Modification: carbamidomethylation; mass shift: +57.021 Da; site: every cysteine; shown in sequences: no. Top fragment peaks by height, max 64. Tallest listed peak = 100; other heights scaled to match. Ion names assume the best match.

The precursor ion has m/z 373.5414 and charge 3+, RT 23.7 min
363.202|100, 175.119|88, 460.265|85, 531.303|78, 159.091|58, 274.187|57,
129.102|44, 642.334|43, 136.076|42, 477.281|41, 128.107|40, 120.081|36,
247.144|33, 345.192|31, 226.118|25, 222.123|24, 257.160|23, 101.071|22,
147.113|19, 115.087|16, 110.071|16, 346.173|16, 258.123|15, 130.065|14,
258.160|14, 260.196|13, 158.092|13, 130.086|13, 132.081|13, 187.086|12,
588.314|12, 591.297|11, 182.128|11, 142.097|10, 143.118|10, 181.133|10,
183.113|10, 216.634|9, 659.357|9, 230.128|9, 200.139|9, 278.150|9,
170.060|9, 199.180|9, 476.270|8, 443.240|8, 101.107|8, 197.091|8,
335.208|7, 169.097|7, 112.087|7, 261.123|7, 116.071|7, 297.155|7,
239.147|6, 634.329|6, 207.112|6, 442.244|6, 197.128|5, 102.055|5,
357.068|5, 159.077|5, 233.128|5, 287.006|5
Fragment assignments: 363.202 b3, 175.119 y1, 460.265 y3, 531.303 y4, 159.091 imm(W), 274.187 y2, 136.076 imm(Y), 345.192 b3-H2O, 226.118 int. PQ, 222.123 y3-NH3++, 257.160 y2-NH3, 101.071 imm(Q), 346.173 b3-NH3, 258.123 int. AW, 158.092 y1-NH3, 588.314 b5, 182.128 b2-H2O, 183.113 b2-NH3, 230.128 int. AW-CO, 200.139 b2, 443.240 y3-NH3, 101.107 a1, 335.208 a3, 112.087 imm(R-NH3), 261.123 int. YP, 297.155 int. PQA, 442.244 b4-H2O, 233.128 int. YP-CO
Rank 1: KAYPQAWVR
Assignment confidence: 99%
PTMs: none
Formula: C53H79N15O12
Calculated mass: 1117.6033 Da
Intensity explained: 60%
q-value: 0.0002
Stretches of unproven order: K1-A2, P4-Q5

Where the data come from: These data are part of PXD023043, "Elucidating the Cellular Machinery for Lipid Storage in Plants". The material is from Nicotiana benthamiana. Sample details: material: leaf GFP affinity capture eluate; extract: GFP-Trap pull-down, in-gel trypsin digest. Enzyme: trypsin. Source instrument: Q Exactive.